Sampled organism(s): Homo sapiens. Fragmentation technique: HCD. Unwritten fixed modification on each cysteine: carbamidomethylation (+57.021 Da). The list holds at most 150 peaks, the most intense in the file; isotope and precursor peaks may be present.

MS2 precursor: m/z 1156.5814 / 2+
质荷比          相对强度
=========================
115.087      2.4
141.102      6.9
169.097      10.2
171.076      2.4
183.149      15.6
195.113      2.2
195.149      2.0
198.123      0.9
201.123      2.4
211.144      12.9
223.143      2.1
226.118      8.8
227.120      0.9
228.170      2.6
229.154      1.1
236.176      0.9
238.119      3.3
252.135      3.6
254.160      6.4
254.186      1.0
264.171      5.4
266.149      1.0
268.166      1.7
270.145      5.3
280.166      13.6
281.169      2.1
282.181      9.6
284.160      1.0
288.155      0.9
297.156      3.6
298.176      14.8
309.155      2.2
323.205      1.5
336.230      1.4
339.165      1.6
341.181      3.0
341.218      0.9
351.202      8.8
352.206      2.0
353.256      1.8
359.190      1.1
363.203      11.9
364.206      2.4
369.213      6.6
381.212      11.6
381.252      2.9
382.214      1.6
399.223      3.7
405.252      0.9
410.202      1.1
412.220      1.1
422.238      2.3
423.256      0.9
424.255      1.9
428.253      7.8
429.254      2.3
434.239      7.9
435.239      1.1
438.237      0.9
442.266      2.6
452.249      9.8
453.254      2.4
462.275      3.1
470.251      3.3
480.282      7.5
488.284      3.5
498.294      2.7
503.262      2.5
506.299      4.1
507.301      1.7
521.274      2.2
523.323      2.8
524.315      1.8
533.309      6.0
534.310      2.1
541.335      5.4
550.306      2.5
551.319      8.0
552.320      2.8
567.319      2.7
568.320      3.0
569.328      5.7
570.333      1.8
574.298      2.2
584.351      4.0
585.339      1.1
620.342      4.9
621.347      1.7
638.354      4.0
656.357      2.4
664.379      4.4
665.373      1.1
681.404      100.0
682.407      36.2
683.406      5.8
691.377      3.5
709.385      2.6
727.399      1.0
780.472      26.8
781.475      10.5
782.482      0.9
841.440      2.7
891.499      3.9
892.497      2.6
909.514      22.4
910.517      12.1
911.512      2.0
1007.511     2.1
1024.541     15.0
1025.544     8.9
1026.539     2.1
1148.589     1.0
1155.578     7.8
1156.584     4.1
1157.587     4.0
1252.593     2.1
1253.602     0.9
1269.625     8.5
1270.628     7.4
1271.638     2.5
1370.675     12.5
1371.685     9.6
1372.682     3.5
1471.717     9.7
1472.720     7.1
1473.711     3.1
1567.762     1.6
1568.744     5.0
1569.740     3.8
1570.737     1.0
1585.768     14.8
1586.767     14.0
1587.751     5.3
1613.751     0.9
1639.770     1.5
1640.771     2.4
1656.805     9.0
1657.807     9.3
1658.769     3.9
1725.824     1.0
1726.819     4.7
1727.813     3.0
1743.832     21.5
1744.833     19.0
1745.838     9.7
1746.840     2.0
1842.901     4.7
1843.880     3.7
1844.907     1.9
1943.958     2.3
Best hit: APLSTVSANTTNMDEVPRPQAL
Confidence: firm
Calculated monoisotopic mass: 2311.1478 Da; Matched intensity: 79%; Species: Homo sapiens; Residues whose order the peaks leave open: A1-P2, N12-M13, P19-L22
Identified fragments:
428.253  y(4)
584.351  y(5) +R
681.404  y(6) +P
780.472  y(7) +V
909.514  y(8) +E
1024.541  y(9) +D
1269.625  y(11) +NM
1370.675  y(12) +T
1471.717  y(13) +T
1585.768  y(14) +N
1656.805  y(15) +A
1743.832  y(16) +S
1842.901  y(17) +V
1943.958  y(18) +T
169.097  b(2) +AP
282.181  b(3) +L
369.213  b(4) +S
569.328  b(6) +TV
656.357  b(7) +S
727.399  b(8) +A
841.440  b(9) +N
567.319  y(5)-NH3
664.379  y(6)-NH3
891.499  y(8)-H2O
1007.511  y(9)-NH3
1252.593  y(11)-NH3
1567.762  y(14)-H2O
1568.744  y(14)-NH3
1639.770  y(15)-NH3
1725.824  y(16)-H2O
1726.819  y(16)-NH3
264.171  b(3)-H2O
351.202  b(4)-H2O
452.249  b(5)-H2O
551.319  b(6)-H2O
638.354  b(7)-H2O
709.385  b(8)-H2O
1613.751  b(16)-H2O
141.102  a(2)
254.186  a(3)
341.218  a(4)
541.335  a(6)
1156.584  precursor++
183.149  PL-CO internal
198.123  PQ-CO internal
201.123  LS internal
211.144  PL internal
226.118  PQ internal
254.160  PR internal
270.145  STV-H2O internal
280.166  PLS-H2O internal
288.155  STV internal
297.156  PQA internal
298.176  PLS internal
359.190  TVSA internal
399.223  PLST internal
453.254  RPQA internal
498.294  PLSTV internal
550.306  PRPQA internal
227.120  PQ internal isotope
281.169  PLS-H2O internal isotope
352.206  b(4)-H2O isotope
429.254  y(4) isotope
552.320  b(6)-H2O isotope
570.333  b(6) isotope
682.407  y(6) isotope
683.406  y(6) 2nd isotope
781.475  y(7) isotope
782.482  y(7) 2nd isotope
892.497  y(8)-H2O isotope
910.517  y(8) isotope
1025.544  y(9) isotope
1026.539  y(9) 2nd isotope
1253.602  y(11)-NH3 isotope
1270.628  y(11) isotope
1271.638  y(11) 2nd isotope
1371.685  y(12) isotope
1372.682  y(12) 2nd isotope
1472.720  y(13) isotope
1569.740  y(14)-NH3 isotope
1570.737  y(14)-NH3 2nd isotope
1586.767  y(14) isotope
1640.771  y(15)-NH3 isotope
1657.807  y(15) isotope
1727.813  y(16)-NH3 isotope
1744.833  y(16) isotope
1745.838  y(16) 2nd isotope
1746.840  y(16) 3rd isotope